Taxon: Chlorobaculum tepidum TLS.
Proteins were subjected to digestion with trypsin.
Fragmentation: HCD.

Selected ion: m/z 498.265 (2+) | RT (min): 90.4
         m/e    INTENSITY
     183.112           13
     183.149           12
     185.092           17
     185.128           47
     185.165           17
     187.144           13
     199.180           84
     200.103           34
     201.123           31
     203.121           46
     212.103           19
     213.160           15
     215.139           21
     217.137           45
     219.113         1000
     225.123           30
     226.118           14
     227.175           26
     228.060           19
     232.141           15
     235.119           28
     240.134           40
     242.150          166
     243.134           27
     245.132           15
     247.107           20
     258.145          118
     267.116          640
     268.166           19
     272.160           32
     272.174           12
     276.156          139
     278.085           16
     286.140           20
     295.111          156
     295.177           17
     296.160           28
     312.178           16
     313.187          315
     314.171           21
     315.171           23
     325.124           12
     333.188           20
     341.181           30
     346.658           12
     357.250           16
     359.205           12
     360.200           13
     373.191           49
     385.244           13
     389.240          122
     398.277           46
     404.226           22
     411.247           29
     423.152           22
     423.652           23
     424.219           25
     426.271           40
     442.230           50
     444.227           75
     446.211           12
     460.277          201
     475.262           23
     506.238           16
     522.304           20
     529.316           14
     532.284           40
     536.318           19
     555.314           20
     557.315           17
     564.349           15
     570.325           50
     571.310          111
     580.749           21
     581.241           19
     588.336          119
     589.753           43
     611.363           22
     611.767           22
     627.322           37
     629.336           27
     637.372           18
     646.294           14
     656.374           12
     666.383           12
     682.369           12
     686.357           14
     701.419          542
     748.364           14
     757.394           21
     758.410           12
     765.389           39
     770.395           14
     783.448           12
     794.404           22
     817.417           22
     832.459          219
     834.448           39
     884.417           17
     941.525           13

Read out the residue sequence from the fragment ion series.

The neutral mass is 994.515 Da for the 2+ precursor at m/z 498.265.

y ladder (C-terminus first), start = water + proton (19.018):
y2 276.156: +257.138 = a gap, perhaps E + K, or R + T
y3 389.240: +113.084 = L/I
y4 460.277: +71.037 = A
y5 588.336: +128.059 = Q
y6 701.419: +113.083 = L/I
y7 832.459: +131.040 = M
What remains between the final y ion and the whole peptide (MH+)? 163.06 = Y

Sequence with mass gaps: YMLQAL{257.138}. Any L could be I.

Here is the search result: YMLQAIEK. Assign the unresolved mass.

The gap of 257.138 is EK, calculated 257.138.
Peptide mass: 994.516 Da (calculated).

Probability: 0.99
Peak assignments: 185.128: internal-AI, 200.103: internal-QA, 215.139: internal-IE-CO, 217.137: internal-ML-CO, 225.123: internal-IE-H2O, 242.150: internal-LQ, 243.134: internal-IE, 245.132: internal-ML, 258.145: y2-H2O, 267.116: a2, 276.156: y2, 295.111: b2, 296.160: internal-AIE-H2O, 313.187: internal-LQA, 314.171: internal-AIE, 373.191: internal-MLQ, 389.240: y3, 426.271: internal-LQAI, 442.230: internal-QAIE, 444.227: internal-MLQA, 460.277: y4, 570.325: y5-H2O, 571.310: y5-NH3, 588.336: y5, 701.419: y6, 832.459: y7